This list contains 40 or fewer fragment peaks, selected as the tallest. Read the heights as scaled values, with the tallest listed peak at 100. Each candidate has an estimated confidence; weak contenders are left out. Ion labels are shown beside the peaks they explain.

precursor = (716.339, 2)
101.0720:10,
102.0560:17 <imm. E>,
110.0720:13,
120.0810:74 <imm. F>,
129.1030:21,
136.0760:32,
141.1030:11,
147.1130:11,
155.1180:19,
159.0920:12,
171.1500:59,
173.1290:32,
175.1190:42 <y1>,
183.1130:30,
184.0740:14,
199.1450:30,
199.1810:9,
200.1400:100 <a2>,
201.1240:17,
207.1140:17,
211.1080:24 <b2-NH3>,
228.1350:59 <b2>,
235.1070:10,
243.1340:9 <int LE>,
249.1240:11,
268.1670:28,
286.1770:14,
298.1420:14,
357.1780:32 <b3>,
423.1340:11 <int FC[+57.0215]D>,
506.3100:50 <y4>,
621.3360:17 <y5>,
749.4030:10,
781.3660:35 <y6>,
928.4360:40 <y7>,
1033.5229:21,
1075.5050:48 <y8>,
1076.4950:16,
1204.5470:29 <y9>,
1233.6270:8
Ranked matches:
1. NLEFFC[+57.0215]DFALR - 0.99
Calculated mass: 1430.6653 Da | Intensity explained: 56% | Source protein: Small ribosomal subunit protein uS10m (mrp-10, Q7RYL4) | Neutral mass: 1430.663 Da

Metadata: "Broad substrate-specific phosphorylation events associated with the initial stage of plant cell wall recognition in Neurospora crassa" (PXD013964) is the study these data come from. Origin (species): Neurospora crassa. Experimental condition: strain: FGSC 2489; genotype: wild type; medium: Vogel's salts, pre-grown on 2% sucrose; treatment: cellobiose; dose: 0.5%; time: 2 minute. Proteins were cut into peptides with trypsin. The data come from Q Exactive.